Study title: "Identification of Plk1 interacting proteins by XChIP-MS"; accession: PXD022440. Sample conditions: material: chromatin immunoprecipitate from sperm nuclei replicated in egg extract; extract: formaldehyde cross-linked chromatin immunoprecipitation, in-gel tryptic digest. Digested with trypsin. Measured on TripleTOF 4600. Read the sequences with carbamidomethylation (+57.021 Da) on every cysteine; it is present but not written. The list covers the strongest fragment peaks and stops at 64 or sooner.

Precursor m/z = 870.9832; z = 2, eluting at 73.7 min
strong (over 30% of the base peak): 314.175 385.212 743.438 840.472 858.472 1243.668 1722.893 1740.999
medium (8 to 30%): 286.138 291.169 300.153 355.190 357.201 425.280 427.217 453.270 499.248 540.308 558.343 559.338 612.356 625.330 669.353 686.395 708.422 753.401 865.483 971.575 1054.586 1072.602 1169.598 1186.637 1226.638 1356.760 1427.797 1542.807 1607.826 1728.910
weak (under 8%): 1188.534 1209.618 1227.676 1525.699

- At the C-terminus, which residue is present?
  The residue is lysine (K).

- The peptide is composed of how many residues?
  Residue count: 18.

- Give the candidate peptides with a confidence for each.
  VVDALGNTIDGKGPIGSK
Posterior probability: 99%
Other possibilities: none

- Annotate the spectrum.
    291.169 y3 +GSK
  743.438 y8
  858.472 y9 +D
  1072.602 y11 +TI
  1186.637 y12 +N
  1243.668 y13 +G
  1356.760 y14 +L
  1427.797 y15 +A
  1542.807 y16 +D
  314.175 b3 +VVD
  385.212 b4 +A
  669.353 b7 +LGN
  540.308 y6-H2O
  840.472 y9-H2O
  1054.586 y11-H2O
  1169.598 y12-NH3
  1226.638 y13-NH3
  865.483 b9-H2O